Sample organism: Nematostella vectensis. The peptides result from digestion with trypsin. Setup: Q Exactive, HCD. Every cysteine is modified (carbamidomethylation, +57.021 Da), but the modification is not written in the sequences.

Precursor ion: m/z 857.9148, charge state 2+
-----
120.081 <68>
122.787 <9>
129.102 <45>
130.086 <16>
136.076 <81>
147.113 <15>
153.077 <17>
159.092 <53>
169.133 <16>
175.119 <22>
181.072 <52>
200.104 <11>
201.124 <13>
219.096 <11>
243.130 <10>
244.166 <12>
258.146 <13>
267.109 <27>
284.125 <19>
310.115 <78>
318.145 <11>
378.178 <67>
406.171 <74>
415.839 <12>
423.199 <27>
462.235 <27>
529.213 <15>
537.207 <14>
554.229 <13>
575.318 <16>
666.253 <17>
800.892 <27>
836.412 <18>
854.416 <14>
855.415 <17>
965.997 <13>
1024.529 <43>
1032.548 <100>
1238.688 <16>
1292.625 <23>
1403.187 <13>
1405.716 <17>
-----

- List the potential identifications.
  - (+43.01)-HELMEPFNVLWEK - 85%
- other - 15%

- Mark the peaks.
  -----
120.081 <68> Imm-F
122.787 <9> unknown
129.102 <45> y1-18
130.086 <16> y1-17
136.076 <81> unknown
147.113 <15> y1
153.077 <17> a1
159.092 <53> Imm-W
169.133 <16> unknown
175.119 <22> unknown
181.072 <52> b1
200.104 <11> unknown
201.124 <13> unknown
219.096 <11> unknown
243.130 <10> unknown
244.166 <12> unknown
258.146 <13> y2-18
267.109 <27> unknown
284.125 <19> unknown
310.115 <78> b2
318.145 <11> unknown
378.178 <67> unknown
406.171 <74> unknown
415.839 <12> unknown
423.199 <27> b3
462.235 <27> y3
529.213 <15> unknown
537.207 <14> unknown
554.229 <13> unknown
575.318 <16> y4
666.253 <17> unknown
800.892 <27> unknown
836.412 <18> unknown
854.416 <14> unknown
855.415 <17> unknown
965.997 <13> unknown
1024.529 <43> unknown
1032.548 <100> y8
1238.688 <16> unknown
1292.625 <23> y10
1403.187 <13> unknown
1405.716 <17> y11
-----

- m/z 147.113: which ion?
  The annotation at m/z 147.113 is y1, which stands for the last residue (K), charge 1+.

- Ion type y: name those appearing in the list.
  y1, y3, y4, y8, y10 and y11.

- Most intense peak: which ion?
  Peak at m/z 1032.548, assigned y8: the last 8 residues (PFNVLWEK), charge 1+.